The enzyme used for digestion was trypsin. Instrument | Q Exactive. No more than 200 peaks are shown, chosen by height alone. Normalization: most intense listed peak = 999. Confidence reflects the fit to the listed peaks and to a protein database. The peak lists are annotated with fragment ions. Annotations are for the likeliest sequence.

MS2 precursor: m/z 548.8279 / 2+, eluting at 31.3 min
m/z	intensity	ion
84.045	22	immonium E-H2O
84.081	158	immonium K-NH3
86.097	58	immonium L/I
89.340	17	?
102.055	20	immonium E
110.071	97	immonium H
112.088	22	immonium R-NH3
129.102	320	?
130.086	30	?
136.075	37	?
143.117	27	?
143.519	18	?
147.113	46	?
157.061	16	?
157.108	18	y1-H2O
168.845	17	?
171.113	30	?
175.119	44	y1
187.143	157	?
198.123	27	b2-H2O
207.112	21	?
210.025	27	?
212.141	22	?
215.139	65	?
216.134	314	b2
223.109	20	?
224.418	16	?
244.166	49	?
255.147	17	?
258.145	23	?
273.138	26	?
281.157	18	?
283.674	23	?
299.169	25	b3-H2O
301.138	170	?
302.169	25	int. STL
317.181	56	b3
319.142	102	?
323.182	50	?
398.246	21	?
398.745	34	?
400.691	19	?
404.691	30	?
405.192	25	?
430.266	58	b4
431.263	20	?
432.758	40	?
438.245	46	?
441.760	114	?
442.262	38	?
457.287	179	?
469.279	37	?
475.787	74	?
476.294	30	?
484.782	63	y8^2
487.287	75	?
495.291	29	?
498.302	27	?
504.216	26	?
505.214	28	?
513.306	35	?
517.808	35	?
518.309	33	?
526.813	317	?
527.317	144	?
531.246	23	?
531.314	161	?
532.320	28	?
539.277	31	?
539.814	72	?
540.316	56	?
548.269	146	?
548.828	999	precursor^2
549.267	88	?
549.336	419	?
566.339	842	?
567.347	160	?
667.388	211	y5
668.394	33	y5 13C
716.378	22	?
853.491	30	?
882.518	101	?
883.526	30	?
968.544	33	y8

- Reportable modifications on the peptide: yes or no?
  No, none.

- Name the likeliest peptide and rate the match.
  KSTLIIHER
Confidence: probable, 90%
Other possibilities: none close